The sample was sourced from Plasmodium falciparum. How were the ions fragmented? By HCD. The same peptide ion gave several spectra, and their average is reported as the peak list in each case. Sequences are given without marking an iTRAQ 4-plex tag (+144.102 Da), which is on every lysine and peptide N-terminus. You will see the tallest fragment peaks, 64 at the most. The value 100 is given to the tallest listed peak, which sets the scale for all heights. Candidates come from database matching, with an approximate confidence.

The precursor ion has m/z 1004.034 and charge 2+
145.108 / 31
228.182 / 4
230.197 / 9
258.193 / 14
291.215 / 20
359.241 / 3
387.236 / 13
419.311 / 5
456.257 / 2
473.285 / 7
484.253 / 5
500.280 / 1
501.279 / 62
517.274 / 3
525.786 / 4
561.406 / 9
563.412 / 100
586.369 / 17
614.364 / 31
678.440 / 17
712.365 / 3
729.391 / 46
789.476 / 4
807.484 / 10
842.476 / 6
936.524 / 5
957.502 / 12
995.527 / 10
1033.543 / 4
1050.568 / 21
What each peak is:
291.215,y1 +K
563.412,y2 +K
678.440,y3 +D
807.484,y4 +E
936.524,y5 +E
1050.568,y6 +N
525.786,y6++
258.193,b1 +I
387.236,b2 +E
501.279,b3 +N
614.364,b4 +I
729.391,b5 +D
842.476,b6 +L
957.502,b7 +D
789.476,y4-H2O
1033.543,y6-NH3
517.274,y6-NH3++
484.253,b3-NH3
712.365,b5-NH3
230.197,a1
359.241,a2
473.285,a3
586.369,a4
995.527,precursor-NH3++
145.108,cleaved tag
ID: IENIDLDNEEDKK [99%]
Mods: only the fixed ones
Calculated monoisotopic mass: 2006.0533 Da
Intensity explained: 96%
Backbone bonds with an ion: 12 of 12